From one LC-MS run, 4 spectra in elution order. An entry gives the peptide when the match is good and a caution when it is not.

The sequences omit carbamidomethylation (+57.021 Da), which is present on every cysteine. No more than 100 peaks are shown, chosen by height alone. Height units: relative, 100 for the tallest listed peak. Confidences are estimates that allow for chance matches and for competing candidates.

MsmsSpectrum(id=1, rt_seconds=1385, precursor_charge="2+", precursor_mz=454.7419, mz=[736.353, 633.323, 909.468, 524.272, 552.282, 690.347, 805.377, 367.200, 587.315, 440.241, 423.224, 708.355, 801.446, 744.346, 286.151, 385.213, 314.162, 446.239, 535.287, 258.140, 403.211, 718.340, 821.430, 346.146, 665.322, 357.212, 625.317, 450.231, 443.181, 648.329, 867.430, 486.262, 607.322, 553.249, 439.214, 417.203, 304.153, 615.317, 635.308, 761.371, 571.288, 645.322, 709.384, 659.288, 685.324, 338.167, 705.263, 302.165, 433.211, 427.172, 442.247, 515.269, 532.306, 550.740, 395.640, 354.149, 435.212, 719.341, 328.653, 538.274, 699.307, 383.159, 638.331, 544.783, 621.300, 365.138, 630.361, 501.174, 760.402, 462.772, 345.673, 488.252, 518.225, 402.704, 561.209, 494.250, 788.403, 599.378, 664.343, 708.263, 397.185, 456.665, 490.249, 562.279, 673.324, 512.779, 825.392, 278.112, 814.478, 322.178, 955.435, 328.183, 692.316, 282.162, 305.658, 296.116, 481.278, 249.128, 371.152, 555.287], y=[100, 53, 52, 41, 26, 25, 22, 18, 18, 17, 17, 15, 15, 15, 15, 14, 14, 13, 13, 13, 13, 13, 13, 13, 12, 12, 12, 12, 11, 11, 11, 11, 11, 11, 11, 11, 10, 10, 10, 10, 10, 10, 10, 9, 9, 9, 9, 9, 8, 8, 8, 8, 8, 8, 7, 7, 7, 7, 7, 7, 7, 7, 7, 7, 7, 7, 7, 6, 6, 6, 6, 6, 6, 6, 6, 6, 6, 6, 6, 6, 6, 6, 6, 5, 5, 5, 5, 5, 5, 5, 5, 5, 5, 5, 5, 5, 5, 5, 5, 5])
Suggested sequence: SLT[Dehydrated]TTFEK (moderate, 80%); SLTT[Dehydrated]TFEK (very low, 10%)
Localization is not certain.
Identified fragments, taking the likeliest candidate:
258.140: y2-18
304.153: y5-18^2
345.673: y6-18^2
357.212: a4
367.200: b4-18
385.213: b4
402.704: y7-17^2
423.224: y3
433.211: T[Dehydrated]TTF internal
486.262: b5
524.272: y4
615.317: b6-18
625.317: y5
633.323: b6
690.347: y6-18
708.355: y6
744.346: b7-18
821.430: y7

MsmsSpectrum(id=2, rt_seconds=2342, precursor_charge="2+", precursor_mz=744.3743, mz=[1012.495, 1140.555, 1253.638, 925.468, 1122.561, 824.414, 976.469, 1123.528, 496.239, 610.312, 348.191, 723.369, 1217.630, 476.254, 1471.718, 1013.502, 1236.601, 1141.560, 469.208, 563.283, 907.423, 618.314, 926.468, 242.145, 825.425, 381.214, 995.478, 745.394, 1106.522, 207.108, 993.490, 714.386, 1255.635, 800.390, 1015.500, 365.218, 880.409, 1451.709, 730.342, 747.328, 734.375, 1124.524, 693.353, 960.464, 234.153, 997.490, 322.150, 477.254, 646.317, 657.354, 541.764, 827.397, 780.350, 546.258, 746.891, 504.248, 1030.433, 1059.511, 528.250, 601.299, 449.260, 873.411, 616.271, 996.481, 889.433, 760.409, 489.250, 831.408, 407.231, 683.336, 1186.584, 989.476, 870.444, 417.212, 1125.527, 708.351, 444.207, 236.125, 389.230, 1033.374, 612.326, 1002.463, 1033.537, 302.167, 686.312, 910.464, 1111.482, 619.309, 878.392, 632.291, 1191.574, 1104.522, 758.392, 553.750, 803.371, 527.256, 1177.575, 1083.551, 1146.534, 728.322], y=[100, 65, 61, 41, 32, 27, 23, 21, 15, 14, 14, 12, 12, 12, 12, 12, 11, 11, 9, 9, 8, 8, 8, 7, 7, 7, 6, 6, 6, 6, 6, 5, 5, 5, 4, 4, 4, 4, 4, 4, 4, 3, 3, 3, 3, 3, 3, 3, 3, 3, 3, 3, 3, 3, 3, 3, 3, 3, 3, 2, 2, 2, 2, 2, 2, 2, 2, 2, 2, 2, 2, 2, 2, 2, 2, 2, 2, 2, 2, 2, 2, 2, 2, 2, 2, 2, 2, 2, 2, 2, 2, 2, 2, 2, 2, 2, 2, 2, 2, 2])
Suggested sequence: SFLQSTTNLDFSK (very high, 99%)
Chemical formula: C66H102N16O23
Calculated mass: 1486.7304 Da
Precursor mass error: +2.5 ppm
Identified fragments:
348.191: b3
381.214: y3
444.207: TNLD internal
476.254: b4
477.254: b4 iso1
496.239: y4
546.258: b5-17
563.283: b5
618.314: y11-18^2
646.317: b6-18
723.369: y6
824.414: y7
925.468: y8
926.468: y8 iso1
995.478: y9-17
996.481: y9-17 iso1
1012.495: y9
1013.502: y9 iso1
1123.528: y10-17
1124.524: y10-17 iso1
1125.527: y10-17 iso2
1140.555: y10
1141.560: y10 iso1
1236.601: b11-18
1253.638: y11

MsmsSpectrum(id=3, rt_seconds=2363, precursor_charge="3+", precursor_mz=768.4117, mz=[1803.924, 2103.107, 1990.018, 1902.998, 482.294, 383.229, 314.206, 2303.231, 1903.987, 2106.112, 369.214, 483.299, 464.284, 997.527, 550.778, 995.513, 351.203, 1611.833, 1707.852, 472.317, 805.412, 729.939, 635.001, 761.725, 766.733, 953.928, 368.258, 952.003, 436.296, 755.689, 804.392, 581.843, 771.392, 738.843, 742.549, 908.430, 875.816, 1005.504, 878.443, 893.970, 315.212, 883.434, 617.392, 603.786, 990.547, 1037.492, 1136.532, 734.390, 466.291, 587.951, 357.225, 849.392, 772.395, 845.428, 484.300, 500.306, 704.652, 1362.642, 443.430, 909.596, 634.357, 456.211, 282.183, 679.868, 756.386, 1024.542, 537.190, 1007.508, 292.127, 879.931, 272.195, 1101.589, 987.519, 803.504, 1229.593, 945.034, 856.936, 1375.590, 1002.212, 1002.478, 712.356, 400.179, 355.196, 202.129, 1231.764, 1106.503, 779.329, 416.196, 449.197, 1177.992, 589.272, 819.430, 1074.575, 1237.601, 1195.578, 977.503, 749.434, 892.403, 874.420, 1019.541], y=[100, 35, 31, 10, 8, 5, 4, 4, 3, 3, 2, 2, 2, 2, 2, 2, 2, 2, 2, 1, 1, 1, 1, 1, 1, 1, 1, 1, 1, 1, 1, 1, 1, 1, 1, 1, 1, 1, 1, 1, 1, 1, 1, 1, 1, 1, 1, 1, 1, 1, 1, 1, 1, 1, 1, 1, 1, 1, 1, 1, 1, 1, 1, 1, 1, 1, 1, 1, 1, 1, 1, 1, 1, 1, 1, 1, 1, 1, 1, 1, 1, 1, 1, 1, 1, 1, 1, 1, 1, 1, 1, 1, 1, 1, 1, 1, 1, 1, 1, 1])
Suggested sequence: SILSVPVASTFTPSKGNAQGVDK (high, 90%)
Chemical formula: C101H167N27O34
Calculated mass: 2302.2169 Da
Precursor mass error: -1.6 ppm
Identified fragments:
314.206: b3
315.212: b3 iso1
355.196: PVAS internal
383.229: b4-18
400.179: QGVD internal
482.294: b5-18
483.299: b5-18 iso1
484.300: b5-18 iso2
500.306: b5
550.778: y11^2
804.392: y16^2
845.428: y17-17^2
952.003: y19^2
995.513: y20^2
1803.924: y18
1902.998: y19
1903.987: y19 iso1
1990.018: y20
2103.107: y21
2303.231: p

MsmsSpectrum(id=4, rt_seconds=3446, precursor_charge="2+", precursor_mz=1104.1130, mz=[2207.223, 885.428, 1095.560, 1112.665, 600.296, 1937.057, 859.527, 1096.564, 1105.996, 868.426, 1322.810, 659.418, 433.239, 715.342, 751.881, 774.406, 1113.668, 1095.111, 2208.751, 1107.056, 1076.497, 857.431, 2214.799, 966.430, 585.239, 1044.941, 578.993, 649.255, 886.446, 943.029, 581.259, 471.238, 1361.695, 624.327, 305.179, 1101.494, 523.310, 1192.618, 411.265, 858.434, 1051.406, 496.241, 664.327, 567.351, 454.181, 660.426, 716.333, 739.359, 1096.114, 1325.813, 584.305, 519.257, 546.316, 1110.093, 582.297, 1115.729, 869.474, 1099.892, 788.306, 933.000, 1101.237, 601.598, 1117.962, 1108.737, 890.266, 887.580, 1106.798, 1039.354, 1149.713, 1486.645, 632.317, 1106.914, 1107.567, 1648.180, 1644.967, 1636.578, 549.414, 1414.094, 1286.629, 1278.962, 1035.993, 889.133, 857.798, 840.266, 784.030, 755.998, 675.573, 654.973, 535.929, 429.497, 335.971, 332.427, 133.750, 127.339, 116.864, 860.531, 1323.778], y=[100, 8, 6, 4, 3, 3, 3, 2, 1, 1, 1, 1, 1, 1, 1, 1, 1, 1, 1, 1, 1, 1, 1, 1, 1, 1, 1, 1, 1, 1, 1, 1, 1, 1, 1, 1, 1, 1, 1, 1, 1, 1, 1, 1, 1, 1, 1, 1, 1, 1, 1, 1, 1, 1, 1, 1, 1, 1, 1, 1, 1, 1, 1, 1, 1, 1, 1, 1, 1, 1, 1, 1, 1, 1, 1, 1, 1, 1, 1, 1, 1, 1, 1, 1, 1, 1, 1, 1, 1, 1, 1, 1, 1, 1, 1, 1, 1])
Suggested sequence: GLVSDQN[Deamidated]GLPLPGVSIIIQGTK (high, 85%)
Chemical formula: C98H167N25O32
Calculated mass: 2206.2209 Da
Precursor mass error: -4.3 ppm
Identified fragments:
305.179: y3
433.239: y4
546.316: y5
567.351: PGVSII internal
582.297: b6-18
600.296: b6
659.418: y6
660.426: y6 iso1
857.431: a9
858.434: a9 iso1
859.527: y8
860.531: y8 iso1
885.428: b9
1095.111: p-18^2
1095.560: b11
1096.564: b11 iso1
1112.665: y11
1113.668: y11 iso1
1192.618: b12
1322.810: y13
2207.223: p

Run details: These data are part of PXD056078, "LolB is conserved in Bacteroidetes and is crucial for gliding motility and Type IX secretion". Sample organism: Flavobacterium johnsoniae. Proteins were cut into peptides with trypsin. The instrument was timsTOF Pro.